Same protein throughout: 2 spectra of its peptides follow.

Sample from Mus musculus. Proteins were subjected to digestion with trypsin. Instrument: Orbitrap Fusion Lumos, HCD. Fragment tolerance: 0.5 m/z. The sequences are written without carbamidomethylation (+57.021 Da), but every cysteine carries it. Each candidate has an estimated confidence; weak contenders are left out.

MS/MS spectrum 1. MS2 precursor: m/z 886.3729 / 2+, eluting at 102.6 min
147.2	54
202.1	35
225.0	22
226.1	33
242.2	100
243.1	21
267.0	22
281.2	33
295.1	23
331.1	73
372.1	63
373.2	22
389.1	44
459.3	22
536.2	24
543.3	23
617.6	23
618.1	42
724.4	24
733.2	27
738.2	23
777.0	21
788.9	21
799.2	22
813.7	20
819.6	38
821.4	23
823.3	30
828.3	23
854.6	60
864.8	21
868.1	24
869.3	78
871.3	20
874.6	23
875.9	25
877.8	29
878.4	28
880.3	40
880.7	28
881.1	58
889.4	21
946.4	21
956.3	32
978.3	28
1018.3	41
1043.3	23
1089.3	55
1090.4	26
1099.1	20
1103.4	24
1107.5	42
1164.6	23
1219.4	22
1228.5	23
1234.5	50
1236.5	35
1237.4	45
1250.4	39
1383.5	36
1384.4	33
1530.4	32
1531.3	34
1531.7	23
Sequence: LQM[Oxidation]FFANNHDQEFD
Probability correct: 0.99
Fragment assignments:
b2-NH3: 225.0
b2: 242.2
y2: 281.2
b3-NH3: 372.1
b3-NH3 M+1: 373.2
b3: 389.1
b4: 536.2
y8: 1018.3
y9: 1089.3
y9 M+1: 1090.4
y10-NH3: 1219.4
b10: 1234.5
y10: 1236.5
y11: 1383.5
y11 M+1: 1384.4
y12: 1530.4
y12 M+1: 1531.3

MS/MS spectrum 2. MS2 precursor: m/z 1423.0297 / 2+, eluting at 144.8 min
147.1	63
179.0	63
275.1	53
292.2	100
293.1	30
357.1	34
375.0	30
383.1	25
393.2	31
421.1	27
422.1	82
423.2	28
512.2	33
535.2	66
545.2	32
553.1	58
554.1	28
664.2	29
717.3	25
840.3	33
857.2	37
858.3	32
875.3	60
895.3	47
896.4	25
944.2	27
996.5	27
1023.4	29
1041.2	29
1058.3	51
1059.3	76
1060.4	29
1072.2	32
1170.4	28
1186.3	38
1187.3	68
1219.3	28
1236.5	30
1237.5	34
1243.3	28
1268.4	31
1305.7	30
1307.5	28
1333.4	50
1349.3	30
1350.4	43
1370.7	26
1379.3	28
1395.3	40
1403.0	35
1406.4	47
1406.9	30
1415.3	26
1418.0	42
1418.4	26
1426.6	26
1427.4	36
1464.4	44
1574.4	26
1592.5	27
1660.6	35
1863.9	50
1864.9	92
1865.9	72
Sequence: NCFLECAYQYDDDGYQSYCTIC
Probability correct: 0.99
Fragment assignments:
y1: 179.0
b2: 275.1
y2: 292.2
y3-H2O: 375.0
y3: 393.2
b3: 422.1
b3 M+1: 423.2
b4: 535.2
y4: 553.1
y4 M+1: 554.1
b5: 664.2
b7: 895.3
b7 M+1: 896.4
b8-NH3: 1041.2
b8: 1058.3
b9: 1186.3
b10: 1349.3
b11: 1464.4

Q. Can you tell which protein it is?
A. DNA (cytosine-5)-methyltransferase 3A (Dnmt3a, O88508).

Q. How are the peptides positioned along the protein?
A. NCFLECAYQYDDDGYQSYCTIC (515-536), LQMFFANNHDQEFD (601-614).

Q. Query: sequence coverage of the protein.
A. That is 36 of 908 residues, so 4%.